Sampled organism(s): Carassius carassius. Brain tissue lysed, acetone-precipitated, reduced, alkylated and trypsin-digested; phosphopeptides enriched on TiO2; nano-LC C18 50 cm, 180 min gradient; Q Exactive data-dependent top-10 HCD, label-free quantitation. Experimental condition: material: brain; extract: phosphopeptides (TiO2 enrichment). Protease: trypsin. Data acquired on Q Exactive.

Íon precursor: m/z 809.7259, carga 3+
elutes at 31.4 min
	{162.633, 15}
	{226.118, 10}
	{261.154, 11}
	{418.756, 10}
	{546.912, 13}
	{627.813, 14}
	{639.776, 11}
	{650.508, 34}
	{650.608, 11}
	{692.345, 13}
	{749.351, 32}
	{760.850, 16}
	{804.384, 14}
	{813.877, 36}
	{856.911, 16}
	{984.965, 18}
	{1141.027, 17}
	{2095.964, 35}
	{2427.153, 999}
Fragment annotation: [(261.154, "y2 +NK"), (627.813, "b10(2+)"), (749.351, "b12(2+) +QD"), (813.877, "b13(2+) +E"), (2095.964, "b17"), (1141.027, "b19(2+) +AN"), (2427.153, "p")]
Potential peptides:
1. RQAQQERDELQDEINNQANK: highly likely, 90%
Error: +1.0 ppm
Matched intensity: 86%
Cleavages seen: 6 of 19
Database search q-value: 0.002
Observed mass: 2426.156 Da
Residues whose order the peaks leave open: R1-L10, Q11-D12, I14-Q17